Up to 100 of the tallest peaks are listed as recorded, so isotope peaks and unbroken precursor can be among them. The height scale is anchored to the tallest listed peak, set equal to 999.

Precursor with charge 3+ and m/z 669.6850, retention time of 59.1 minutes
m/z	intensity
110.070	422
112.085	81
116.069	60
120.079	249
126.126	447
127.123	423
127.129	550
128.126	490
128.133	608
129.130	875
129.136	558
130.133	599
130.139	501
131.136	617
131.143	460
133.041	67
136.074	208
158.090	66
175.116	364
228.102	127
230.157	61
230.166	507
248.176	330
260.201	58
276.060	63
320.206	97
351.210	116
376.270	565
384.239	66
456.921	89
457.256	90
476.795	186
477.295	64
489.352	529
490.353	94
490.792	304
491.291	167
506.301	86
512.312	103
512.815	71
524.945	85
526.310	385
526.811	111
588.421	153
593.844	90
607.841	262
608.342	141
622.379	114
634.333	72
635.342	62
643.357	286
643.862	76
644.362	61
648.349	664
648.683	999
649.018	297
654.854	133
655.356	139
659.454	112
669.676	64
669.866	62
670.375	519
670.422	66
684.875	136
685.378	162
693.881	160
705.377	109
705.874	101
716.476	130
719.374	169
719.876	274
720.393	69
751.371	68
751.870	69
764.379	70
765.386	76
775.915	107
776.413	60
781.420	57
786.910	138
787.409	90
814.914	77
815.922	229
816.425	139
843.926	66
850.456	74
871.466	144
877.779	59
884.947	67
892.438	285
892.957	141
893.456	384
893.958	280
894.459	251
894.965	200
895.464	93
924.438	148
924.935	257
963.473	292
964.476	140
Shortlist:
1. [+229.1629]-M[+15.9949]AVRNNLAGAEELFAR: 90%
Calculated mass: 2006.0570 Da
Mass error: -11.9 ppm
Matched intensity: 50%
Cleavages seen: 6 of 15
Observed mass: 2006.033 Da
Order taken from the database: A2-L7, G9-A10, L13-A15
Annotated peaks: 175.12 -> y1, 506.30 -> y4, 764.38 -> y6, 892.44 -> y8, 963.47 -> y9, 815.92 -> y15^2+, 751.37 -> b12^2+, 158.09 -> y1-17, 384.24 -> b2-64, 648.35 -> p-64^3+, 669.68 -> p^3+, 112.09 -> R-17 immonium, 120.08 -> F immonium, 230.17 -> intact tag, 126.13 -> reporter, 127.12 -> reporter, 127.13 -> reporter, 128.13 -> reporter, 128.13 -> reporter, 129.13 -> reporter, 129.14 -> reporter, 130.13 -> reporter, 130.14 -> reporter, 131.14 -> reporter, 131.14 -> reporter, 648.68 -> p-64^3+ iso1, 649.02 -> p-64^3+ iso2, 751.87 -> b12^2+ iso1, 816.43 -> y15^2+ iso1, 964.48 -> y9 iso1

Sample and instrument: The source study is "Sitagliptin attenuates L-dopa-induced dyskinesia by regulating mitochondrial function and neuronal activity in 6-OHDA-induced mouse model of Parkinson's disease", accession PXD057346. The specimen is from Mus musculus. Experimental condition: run type: fraction series; material: striatum; mixed conditions: vehicle + L-dopa and sitagliptin + L-dopa; fraction: fraction 07. Protein cleavage by trypsin. Tandem mass spectra were obtained on Orbitrap Exploris 240 by means of HCD fragmentation.